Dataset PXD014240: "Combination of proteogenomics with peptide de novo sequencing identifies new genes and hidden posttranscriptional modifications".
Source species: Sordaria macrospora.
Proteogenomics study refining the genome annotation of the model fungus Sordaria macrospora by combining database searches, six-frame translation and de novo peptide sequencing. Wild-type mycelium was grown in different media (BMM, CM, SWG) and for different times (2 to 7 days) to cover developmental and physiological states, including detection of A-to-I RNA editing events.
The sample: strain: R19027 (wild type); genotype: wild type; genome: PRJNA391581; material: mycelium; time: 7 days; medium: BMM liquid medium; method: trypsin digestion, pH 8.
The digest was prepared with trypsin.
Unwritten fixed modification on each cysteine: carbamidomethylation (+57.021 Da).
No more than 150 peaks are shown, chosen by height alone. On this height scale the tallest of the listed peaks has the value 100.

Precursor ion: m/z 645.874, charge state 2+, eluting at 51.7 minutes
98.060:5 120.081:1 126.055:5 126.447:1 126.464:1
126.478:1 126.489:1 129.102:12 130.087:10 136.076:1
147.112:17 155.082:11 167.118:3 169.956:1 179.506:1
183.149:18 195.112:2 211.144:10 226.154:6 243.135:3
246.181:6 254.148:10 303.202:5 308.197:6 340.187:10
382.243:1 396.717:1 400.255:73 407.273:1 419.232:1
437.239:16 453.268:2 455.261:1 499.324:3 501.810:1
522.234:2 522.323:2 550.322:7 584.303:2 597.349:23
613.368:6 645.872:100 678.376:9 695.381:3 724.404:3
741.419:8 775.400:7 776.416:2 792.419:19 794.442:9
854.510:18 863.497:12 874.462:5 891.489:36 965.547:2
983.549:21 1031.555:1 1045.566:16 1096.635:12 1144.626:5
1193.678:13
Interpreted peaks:
* 129.102 = y1-H2O
* 130.087 = y1-NH3
* 147.112 = y1
* 155.082 = int(PG)
* 167.118 = a2
* 183.149 = int(PL-CO)
* 195.112 = b2
* 211.144 = int(PL)
* 243.135 = int(LE)
* 246.181 = y2
* 254.148 = int(VPG)
* 303.202 = y3
* 308.197 = b3
* 340.187 = int(PLE)
* 382.243 = y4-H2O
* 400.255 = y4
* 419.232 = b4-H2O
* 437.239 = b4
* 453.268 = int(PLEL)
* 455.261 = int(LQNV)
* 499.324 = y5
* 550.322 = b5
* 597.349 = y11++
* 613.368 = y6
* 645.872 = p++
* 678.376 = b6
* 724.404 = y7-NH3
* 741.419 = y7
* 775.400 = b7-NH3
* 792.419 = b7
* 854.510 = y8
* 863.497 = a8
* 874.462 = b8-NH3
* 891.489 = b8
* 965.547 = y9-H2O
* 983.549 = y9
* 1045.566 = b10
* 1096.635 = y10
* 1144.626 = b11
* 1193.678 = y11
Proposed peptides: {"PPLELQNVPGVK": "99%"}
Formula: C59H99N15O17
Intensity explained: 91%
Bond coverage: 11 of 11
Protein: Arp2/3 complex 34 kDa subunit (SMACR_00432, A0A8S8ZUI1)
Residues: 220-231
Species: Sordaria macrospora
Neutral mass: 1289.733 Da